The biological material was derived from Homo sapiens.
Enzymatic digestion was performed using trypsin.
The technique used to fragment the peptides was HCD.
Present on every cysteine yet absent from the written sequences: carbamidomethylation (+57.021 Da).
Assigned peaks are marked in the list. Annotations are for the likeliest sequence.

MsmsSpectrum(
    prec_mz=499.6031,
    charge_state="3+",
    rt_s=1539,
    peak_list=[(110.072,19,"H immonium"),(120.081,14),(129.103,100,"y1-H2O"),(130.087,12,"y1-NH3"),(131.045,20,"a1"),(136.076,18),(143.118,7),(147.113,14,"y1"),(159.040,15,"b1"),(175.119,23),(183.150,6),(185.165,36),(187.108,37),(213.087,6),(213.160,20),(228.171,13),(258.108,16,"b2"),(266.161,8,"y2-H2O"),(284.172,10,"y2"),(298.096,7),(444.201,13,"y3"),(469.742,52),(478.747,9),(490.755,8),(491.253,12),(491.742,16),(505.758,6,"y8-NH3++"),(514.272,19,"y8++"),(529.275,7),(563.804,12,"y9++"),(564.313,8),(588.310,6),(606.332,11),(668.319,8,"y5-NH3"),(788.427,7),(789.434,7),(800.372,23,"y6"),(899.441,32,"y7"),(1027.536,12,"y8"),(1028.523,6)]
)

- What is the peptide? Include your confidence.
  (+43.01)-DVIVKVDQICHK
Confidence in the match: confident, 99%

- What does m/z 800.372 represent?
  Identity of m/z 800.372: y6 - the last 6 residues (DQICHK), charge 1+.

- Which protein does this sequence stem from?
  SUMO-activating enzyme subunit 1 (SAE1, Q9UBE0), residues 137 to 148.

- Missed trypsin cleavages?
  1 (after K5).

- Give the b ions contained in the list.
  b1 and b2.